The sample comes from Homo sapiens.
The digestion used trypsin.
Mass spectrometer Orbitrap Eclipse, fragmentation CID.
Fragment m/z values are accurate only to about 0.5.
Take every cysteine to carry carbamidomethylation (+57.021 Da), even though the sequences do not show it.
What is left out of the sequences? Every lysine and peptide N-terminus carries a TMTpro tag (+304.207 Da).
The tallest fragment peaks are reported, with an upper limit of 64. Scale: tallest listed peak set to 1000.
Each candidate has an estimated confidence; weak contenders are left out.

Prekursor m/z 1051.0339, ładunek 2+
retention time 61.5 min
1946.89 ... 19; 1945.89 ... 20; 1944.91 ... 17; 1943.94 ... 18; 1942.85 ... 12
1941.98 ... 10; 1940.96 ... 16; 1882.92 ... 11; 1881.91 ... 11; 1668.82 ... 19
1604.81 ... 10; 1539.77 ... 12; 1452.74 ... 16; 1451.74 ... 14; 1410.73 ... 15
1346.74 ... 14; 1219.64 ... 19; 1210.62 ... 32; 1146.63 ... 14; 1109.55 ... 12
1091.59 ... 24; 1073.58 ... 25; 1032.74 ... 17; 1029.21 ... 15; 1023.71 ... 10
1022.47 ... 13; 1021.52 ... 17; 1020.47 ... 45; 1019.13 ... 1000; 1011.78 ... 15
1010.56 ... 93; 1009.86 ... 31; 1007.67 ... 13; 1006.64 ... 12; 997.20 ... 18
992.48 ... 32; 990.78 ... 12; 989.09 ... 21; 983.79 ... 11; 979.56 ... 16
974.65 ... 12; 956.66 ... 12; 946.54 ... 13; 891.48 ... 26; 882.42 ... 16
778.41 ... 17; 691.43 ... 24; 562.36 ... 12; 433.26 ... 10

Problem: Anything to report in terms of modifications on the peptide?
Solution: Yes, it bears oxidation on M11.

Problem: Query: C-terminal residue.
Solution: The residue is arginine (R).

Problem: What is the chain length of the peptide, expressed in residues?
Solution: Residue count: 15.

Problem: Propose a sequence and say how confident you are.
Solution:
- QEESITVQTMM(+15.99)NTLR (confidence 0.85)
- QEESITVQTM(+15.99)MNTLR (confidence 0.15)
The doubt is over which residue is modified.

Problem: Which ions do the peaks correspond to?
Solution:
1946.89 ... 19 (none); 1945.89 ... 20 (none); 1944.91 ... 17 (none); 1943.94 ... 18 (none); 1942.85 ... 12 (none)
1941.98 ... 10 (none); 1940.96 ... 16 (none); 1882.92 ... 11 (none); 1881.91 ... 11 (none); 1668.82 ... 19 (none)
1604.81 ... 10 (none); 1539.77 ... 12 (none); 1452.74 ... 16 (none); 1451.74 ... 14 (b10); 1410.73 ... 15 (none)
1346.74 ... 14 (none); 1219.64 ... 19 (b8); 1210.62 ... 32 (y10); 1146.63 ... 14 (none); 1109.55 ... 12 (none)
1091.59 ... 24 (none); 1073.58 ... 25 (b7-H2O); 1032.74 ... 17 (none); 1029.21 ... 15 (none); 1023.71 ... 10 (none)
1022.47 ... 13 (none); 1021.52 ... 17 (none); 1020.47 ... 45 (none); 1019.13 ... 1000 (none); 1011.78 ... 15 (none)
1010.56 ... 93 (y8); 1009.86 ... 31 (none); 1007.67 ... 13 (none); 1006.64 ... 12 (none); 997.20 ... 18 (none)
992.48 ... 32 (none); 990.78 ... 12 (none); 989.09 ... 21 (none); 983.79 ... 11 (none); 979.56 ... 16 (none)
974.65 ... 12 (none); 956.66 ... 12 (none); 946.54 ... 13 (none); 891.48 ... 26 (b5); 882.42 ... 16 (none)
778.41 ... 17 (none); 691.43 ... 24 (b3); 562.36 ... 12 (none); 433.26 ... 10 (none)

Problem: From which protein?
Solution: Secernin-1 (SCRN1, Q12765), residues 245 to 259.

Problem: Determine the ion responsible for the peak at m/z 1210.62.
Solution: For m/z 1210.62, the assignment is y10: the last 10 residues (TVQTMMNTLR), charge 1+.

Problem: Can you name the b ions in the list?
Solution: b3, b5, b8 and b10.

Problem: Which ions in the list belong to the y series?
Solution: y8 and y10.